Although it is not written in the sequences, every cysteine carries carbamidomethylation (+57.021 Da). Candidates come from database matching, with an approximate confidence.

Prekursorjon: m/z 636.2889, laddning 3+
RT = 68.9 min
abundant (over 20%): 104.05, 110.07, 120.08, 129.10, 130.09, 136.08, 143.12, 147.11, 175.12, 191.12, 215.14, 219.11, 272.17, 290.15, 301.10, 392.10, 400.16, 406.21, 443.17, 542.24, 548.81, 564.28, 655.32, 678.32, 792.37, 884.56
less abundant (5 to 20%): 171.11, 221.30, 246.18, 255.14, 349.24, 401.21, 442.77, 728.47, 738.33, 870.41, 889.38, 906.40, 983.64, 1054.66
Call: (+43.01)-FDHVITNMNNNYEPR, almost certain
PTMs: carbamylation on the N-terminus | Formula: C81H119N25O27S | Calculated mass: 1905.8428 Da | Precursor mass error: +1.1 ppm | Source protein: Complement C1q subcomponent subunit B (C1QB, P02746) | Position in protein: 142-156 | Taxon: Homo sapiens | Order not fixed by the main ion series: F1-H3, T6-N7
Annotated peaks:
| m/z | ion |
|---|---|
| 175.12 | y1 |
| 272.17 | y2 |
| 401.21 | y3 |
| 564.28 | y4 |
| 678.32 | y5 |
| 792.37 | y6 |
| 906.40 | y7 |
| 443.17 | b3 |
| 542.24 | b4 |
| 655.32 | b5 |
| 870.41 | b7 |
| 255.14 | y2-NH3 |
| 889.38 | y7-NH3 |
| 215.14 | int. IT |
| 104.05 | imm. M |
| 110.07 | imm. H |
| 120.08 | imm. F |
| 136.08 | imm. Y |

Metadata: Sample: Homo sapiens. Sample details: material: liver tissue; method: LC-MS/MS, Q Exactive HF. The digesting enzyme was trypsin. The fragments were produced by HCD.